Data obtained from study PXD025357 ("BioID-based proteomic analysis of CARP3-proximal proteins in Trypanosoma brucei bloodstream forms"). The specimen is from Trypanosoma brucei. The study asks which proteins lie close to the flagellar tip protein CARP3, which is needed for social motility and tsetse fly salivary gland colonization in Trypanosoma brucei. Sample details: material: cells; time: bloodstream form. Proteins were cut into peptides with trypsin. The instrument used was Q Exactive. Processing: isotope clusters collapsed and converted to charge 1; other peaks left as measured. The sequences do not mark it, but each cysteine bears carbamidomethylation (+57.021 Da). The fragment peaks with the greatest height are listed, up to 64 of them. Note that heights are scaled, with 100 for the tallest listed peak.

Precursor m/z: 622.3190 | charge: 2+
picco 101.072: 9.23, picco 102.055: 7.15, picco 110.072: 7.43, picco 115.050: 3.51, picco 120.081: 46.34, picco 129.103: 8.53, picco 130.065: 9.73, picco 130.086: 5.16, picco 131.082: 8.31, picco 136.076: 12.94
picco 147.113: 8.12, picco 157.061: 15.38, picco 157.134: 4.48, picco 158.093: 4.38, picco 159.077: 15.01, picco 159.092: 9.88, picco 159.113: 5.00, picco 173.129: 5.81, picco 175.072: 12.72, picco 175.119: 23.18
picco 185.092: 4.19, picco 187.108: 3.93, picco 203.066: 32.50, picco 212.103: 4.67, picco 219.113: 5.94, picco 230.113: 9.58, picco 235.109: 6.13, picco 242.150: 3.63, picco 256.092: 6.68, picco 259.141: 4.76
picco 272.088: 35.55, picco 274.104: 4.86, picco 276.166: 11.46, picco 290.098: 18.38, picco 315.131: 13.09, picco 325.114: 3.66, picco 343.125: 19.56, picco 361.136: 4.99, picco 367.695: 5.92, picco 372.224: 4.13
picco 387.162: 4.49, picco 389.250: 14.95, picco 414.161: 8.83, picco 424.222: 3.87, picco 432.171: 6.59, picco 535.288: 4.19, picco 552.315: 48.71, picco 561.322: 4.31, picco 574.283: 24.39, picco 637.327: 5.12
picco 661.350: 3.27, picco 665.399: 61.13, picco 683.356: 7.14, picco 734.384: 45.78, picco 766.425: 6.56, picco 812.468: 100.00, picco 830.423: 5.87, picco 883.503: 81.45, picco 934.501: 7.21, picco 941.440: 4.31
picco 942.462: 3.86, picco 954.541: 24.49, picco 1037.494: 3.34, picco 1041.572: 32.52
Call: SDSAAFLYLTR [99%]
PTMs: none
Chemical formula: C56H86N14O18
Calculated mass: 1242.6245 Da
Error: -0.8 ppm
Bond coverage: 9 of 10
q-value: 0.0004
From protein: NOT2/NOT3/NOT5 C-terminal domain-containing protein (Tb06.3A7.140, Q585G1)
Neutral mass: 1242.623 Da
Order not fixed by the main ion series: S1-D2
Peak identities:
812.468: y6+
883.503: y7+
665.399: y5+
552.315: y4+
120.081: immonium F
272.088: b3-H2O+
1041.572: y9+
203.066: b2+
954.541: y8+
175.119: y1+
343.125: b4-H2O+
290.098: b3+
159.077: int. SA
389.250: y3+
136.076: immonium Y
175.072: a2+
276.166: y2+
230.113: int. SAA
414.161: b5-H2O+
131.082: int. SA-CO
256.092: int. DSA-H2O
432.171: b5+
219.113: int. AF
361.136: b4+
274.104: int. DSA
259.141: y2-NH3+
212.103: int. SAA-H2O
158.093: y1-NH3+
535.288: y4-NH3+
372.224: y3-NH3+
424.222: int. FLY